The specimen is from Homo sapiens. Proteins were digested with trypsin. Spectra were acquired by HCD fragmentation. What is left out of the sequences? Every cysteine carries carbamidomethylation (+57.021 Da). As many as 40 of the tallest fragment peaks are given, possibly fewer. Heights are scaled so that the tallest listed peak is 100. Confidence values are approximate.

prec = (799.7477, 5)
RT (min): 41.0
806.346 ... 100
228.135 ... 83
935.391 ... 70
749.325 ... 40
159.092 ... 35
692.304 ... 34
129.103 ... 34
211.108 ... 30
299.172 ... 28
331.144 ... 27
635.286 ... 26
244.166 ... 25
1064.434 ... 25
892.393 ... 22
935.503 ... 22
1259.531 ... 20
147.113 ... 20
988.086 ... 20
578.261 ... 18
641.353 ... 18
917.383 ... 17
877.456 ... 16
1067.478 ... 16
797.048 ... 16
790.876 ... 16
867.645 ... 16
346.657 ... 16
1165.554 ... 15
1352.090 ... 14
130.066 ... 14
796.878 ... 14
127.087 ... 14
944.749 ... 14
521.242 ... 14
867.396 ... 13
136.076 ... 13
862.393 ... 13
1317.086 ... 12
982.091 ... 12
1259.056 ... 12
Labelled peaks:
* 147.113 = y1 +K
* 521.242 = y5
* 578.261 = y6 +G
* 635.286 = y7 +G
* 692.304 = y8 +G
* 346.657 = y8++
* 749.325 = y9 +G
* 806.346 = y10 +G
* 935.391 = y11 +E
* 1064.434 = y12 +E
* 228.135 = b2 +VQ
* 299.172 = b3 +A
* 129.103 = y1-H2O
* 211.108 = b2-NH3
* 331.144 = internal QAM
* 159.092 = W immonium
Best candidate: VQAMQISSEKEEDDNEKRQDPGDNWEEGGGGGGGMEK with an M+1 precursor (confidence 70%); alternatively VQAMQISSEKEEDDN(+0.98)EKRQDPGDNWEEGGGGGGGMEK (confidence 10%); alternatively VQAMQ(+0.98)ISSEKEEDDNEKRQDPGDNWEEGGGGGGGMEK (confidence 5%); alternatively none of these (confidence 15%)
Organism: Homo sapiens